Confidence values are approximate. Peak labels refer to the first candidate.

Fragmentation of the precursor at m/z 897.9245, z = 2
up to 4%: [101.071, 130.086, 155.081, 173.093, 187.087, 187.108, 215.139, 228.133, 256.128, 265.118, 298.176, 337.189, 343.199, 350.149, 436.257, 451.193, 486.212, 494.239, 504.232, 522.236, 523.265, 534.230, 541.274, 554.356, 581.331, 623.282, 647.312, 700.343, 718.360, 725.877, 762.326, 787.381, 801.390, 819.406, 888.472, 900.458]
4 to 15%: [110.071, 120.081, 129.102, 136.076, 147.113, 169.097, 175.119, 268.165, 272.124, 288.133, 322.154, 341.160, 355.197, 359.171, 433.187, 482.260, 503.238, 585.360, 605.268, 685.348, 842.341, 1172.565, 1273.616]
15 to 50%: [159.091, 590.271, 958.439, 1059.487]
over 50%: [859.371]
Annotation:
175.12: y1 +R
503.24: y4 +PC(cam)A
590.27: y5 +S
762.33: y7 +GD
859.37: y8 +P
958.44: y9 +V
1059.49: y10 +T
1172.57: y11 +L
1273.62: y12 +T
173.09: b2 +AT
359.17: b3 +W
522.24: b4 +Y
623.28: b5 +T
486.21: y4-NH3
842.34: y8-NH3
155.08: b2-H2O
341.16: b3-H2O
605.27: b5-H2O
718.36: b6-H2O
819.41: b7-H2O
494.24: a4
215.14: internal TL
265.12: internal YT
288.13: internal TW
298.18: internal TVP
322.15: internal WY-CO
350.15: internal WY
355.20: internal TVPG
136.08: Y immonium
159.09: W immonium
Best candidate: ATWYTLTVPGDSPC(cam)AR
Match probability: 99%
Competing matches: none close
Chemical formula: C79H119N21O25S
Monoisotopic mass: 1793.8407 Da
Intensity explained: 71%
Bond coverage: 11 of 15
From protein: Rab9 effector protein with kelch motifs (RABEPK, Q7Z6M1)
Residues: 16-31
Taxon: Homo sapiens
Neutral mass: 1793.834 Da
Residues the ladder does not order: A1-T2, G10-D11, P13-A15

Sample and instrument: This sample is of Homo sapiens origin. Recorded for this sample: run type: fraction series; strain: MHCC97H; material: cells; health: hepatocellular carcinoma; method: Q Exactive, data-dependent LC-MS/MS. Spectra were acquired by HCD fragmentation.